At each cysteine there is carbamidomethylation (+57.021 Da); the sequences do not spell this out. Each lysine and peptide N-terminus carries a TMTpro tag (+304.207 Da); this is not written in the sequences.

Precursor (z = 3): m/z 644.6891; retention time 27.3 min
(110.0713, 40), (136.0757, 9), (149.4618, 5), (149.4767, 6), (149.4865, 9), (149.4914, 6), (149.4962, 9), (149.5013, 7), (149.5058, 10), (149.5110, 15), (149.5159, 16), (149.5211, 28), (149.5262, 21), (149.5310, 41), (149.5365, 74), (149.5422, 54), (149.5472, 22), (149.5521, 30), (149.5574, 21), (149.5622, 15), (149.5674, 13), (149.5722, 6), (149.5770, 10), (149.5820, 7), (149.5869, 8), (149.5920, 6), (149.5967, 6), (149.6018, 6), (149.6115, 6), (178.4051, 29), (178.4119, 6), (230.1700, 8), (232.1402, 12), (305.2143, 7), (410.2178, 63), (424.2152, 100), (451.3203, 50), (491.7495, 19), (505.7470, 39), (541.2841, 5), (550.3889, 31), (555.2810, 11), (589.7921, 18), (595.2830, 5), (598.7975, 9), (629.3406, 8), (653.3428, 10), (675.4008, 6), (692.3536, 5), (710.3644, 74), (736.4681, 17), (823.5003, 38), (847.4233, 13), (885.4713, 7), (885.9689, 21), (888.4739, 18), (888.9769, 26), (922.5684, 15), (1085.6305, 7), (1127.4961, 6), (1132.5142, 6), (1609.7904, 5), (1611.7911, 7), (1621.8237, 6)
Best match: SSSSGHYVSWVK (secure)
Modifications: only the fixed ones
Chemical formula: C75[13C]14H136N18[15N]4O25
Monoisotopic mass: 1931.0398 Da
Precursor mass error: +2.9 ppm
Explained intensity: 41%
Bond coverage: 8 of 11
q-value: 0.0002
Protein: Ubiquitin carboxyl-terminal hydrolase 14 (USP14, P54578)
Position in protein: 430-441
Observed mass: 1931.045 Da
Residues the ladder does not order: S1-S4
Matched peaks: 110.0713 imm H, 136.0757 imm Y, 305.2143 cleaved tag, 424.2152 b6++, 451.3203 y1, 505.7470 b7++, 550.3889 y2, 555.2810 b8++, 589.7921 b9-H2O++, 598.7975 b9++, 653.3428 b4, 692.3536 b5-H2O, 710.3644 b5, 736.4681 y3, 823.5003 y4, 847.4233 b6, 922.5684 y5, 1085.6305 y6

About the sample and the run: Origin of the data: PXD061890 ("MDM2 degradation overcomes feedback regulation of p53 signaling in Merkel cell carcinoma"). Species: Homo sapiens. Proteolysis was carried out with trypsin. Instrument used: Orbitrap Fusion Lumos. Fragmentation used: HCD.